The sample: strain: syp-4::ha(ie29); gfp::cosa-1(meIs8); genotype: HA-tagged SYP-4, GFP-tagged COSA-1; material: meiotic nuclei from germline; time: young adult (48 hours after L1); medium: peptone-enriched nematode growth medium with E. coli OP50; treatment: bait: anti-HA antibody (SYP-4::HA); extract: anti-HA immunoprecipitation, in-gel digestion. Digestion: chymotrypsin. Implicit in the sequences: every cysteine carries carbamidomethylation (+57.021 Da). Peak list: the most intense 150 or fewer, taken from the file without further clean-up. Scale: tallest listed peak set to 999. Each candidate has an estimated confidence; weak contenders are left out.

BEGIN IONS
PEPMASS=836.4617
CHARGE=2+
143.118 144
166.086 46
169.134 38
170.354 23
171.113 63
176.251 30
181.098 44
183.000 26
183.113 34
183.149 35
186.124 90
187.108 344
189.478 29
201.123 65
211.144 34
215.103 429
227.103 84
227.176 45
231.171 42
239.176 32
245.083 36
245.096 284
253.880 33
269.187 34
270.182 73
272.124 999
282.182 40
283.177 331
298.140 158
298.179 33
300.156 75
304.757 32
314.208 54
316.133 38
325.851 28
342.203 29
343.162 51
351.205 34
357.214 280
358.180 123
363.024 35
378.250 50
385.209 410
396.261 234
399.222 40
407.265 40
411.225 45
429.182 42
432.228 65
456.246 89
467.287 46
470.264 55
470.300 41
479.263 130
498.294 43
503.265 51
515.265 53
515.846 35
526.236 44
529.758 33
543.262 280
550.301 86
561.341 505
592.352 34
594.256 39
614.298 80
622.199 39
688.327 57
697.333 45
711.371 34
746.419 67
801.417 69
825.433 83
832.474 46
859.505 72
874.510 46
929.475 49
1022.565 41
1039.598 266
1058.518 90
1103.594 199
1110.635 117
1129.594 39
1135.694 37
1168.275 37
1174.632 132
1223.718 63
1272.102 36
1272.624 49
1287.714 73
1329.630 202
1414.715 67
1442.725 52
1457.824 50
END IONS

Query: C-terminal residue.
Phenylalanine, F.

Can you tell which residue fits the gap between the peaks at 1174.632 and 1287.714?
The gap equals 113.082 and corresponds to leucine or isoleucine (L/I), which has a residue mass of 113.084.

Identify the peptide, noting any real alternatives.
DVGIIAPM[Oxidation]IGQPGKLF [0.99]

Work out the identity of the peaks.
166.09 y1
187.11 a2
215.10 b2
270.18 internal VGI
272.12 b3
282.18 internal IAP
283.18 internal PGK
316.13 internal APM[Oxidation]
357.21 a4
358.18 internal PM[Oxidation]I
385.21 b4
396.26 internal PGKL
407.27 y3
470.30 a5
498.29 b5
543.26 internal PM[Oxidation]IGQ
561.34 y5
746.42 y7
859.51 y8
1039.60 y10-64
1103.59 y10
1110.64 y11-64
1174.63 y11
1223.72 y12-64
1287.71 y12
1457.82 y14

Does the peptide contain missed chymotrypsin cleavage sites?
It contains 1, located after L15.

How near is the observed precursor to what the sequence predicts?
The computed m/z is 836.4606; the error is therefore +1.4 ppm.